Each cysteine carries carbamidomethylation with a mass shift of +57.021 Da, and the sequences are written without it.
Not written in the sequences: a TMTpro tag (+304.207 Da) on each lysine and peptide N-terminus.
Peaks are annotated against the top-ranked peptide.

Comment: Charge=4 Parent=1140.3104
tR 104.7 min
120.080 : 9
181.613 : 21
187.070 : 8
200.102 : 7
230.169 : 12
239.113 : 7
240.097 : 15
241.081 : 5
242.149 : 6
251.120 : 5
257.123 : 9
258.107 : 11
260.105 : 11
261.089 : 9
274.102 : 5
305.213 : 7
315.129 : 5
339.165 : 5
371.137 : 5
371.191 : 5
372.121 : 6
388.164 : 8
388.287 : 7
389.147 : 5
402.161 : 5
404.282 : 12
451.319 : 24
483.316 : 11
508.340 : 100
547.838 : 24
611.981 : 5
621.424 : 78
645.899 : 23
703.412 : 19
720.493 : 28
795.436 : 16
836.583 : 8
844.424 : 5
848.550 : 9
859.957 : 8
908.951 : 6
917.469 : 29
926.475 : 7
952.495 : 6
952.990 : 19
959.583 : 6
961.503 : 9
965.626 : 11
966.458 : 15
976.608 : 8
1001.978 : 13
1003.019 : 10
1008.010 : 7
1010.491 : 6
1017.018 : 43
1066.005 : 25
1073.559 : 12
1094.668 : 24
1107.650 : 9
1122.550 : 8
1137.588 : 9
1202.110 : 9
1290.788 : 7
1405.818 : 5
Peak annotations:
  451.319 y1 +K
  508.340 y2 +G
  621.424 y3 +I
  720.493 y4 +V
  848.550 y5 +Q
  976.608 y6 +Q
  1107.650 y7 +M
  404.282 b1 +V
  836.583 b2 +K
  965.626 b3 +E
  483.316 b3^2
  1094.668 b4 +E
  547.838 b4^2
  1290.788 b6 +PV
  645.899 b6^2
  1405.818 b7 +D
  703.412 b7^2
  844.424 b9^2 +S(ph)D
  908.951 b10^2 +E
  966.458 b11^2 +D
  1001.978 b12^2 +A
  1066.005 b13^2 +Q
  1122.550 b14^2 +I
  959.583 y6-NH3
  795.436 b9-H3PO4^2
  859.957 b10-H3PO4^2
  917.469 b11-H3PO4^2
  952.990 b12-H3PO4^2
  1017.018 b13-H3PO4^2
  1073.559 b14-H3PO4^2
  1137.588 b15-H3PO4^2
  1202.110 b16-H3PO4^2
  187.070 int DA
  200.102 int AQ
  240.097 int QE-H2O
  242.149 int QI
  257.123 int QQ
  258.107 int QE
  260.105 int MQ
  261.089 int EM
  274.102 int ESG
  315.129 int DAQ
  371.137 int QEM-H2O
  371.191 int IQE
  388.164 int MQQ
  389.147 int QEM
  402.161 int SGEQ
  120.080 F immonium
  305.213 cleaved tag
Rank 1: VKEEPVDS(ph)DEDAQIQEMESGEQAAFMQQVIGK
Est. probability: 0.99
Calculated mass: 4557.2114 Da
Share of listed intensity explained: 87%
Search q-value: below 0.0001
Observed mass: 4557.212 Da
Order taken from the database: P5-V6, S8-D9, Q15-F25

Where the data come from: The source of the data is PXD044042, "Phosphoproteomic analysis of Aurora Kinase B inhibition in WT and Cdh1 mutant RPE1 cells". The sample was sourced from Homo sapiens. The sample: strain: RPE1; material: cells; tmt mix: wild type and Cdh1 mutant, barasertib and untreated. Cleaved with trypsin. Instrument used: Orbitrap Eclipse. Fragmentation used: HCD.